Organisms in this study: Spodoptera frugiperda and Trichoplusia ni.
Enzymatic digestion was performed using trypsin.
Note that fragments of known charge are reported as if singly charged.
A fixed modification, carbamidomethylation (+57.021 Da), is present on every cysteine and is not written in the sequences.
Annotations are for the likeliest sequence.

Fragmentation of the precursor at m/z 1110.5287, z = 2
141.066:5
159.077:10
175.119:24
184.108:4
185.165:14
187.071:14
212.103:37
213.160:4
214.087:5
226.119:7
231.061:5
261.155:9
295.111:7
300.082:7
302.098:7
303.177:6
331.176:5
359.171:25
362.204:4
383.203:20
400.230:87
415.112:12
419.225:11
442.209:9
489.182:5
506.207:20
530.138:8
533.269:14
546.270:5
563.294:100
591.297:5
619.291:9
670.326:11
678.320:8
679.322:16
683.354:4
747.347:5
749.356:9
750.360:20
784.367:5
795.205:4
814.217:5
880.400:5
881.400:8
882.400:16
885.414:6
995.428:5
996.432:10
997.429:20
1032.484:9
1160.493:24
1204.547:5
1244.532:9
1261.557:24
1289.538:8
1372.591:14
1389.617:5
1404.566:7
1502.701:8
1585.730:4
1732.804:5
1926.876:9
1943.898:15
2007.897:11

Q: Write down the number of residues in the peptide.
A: Its length is 21 residues.

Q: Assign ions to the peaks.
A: y3 +GGK = 261.155, y4 +T = 362.204, y5 +G = 419.225, y6 +N = 533.269, y7 +H = 670.326, y8 +N = 784.367, y9 +T = 885.414, y10 +F = 1032.484, y13 +GGD = 1261.557, y14 +Q = 1389.617, y15 +L = 1502.701, y19 = 2007.897, b2 +VI = 213.160, y13-17 = 1244.532, y14-17 = 1372.591, y16-64 = 1585.730, y17-64 = 1732.804, y19-64 = 1943.898, a2 = 185.165, internal PNF = 359.171, internal PNFM[+15.9949] = 506.207, internal PNFM[+15.9949]L = 619.291, internal PNFM[+15.9949]LQ = 747.347

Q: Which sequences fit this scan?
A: {"VIPNFM[+15.9949]LQGGDFTNHNGTGGK": 0.99}

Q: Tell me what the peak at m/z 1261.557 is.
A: m/z 1261.557 corresponds to y13, i.e. the last 13 residues (GGDFTNHNGTGGK), charge 1+.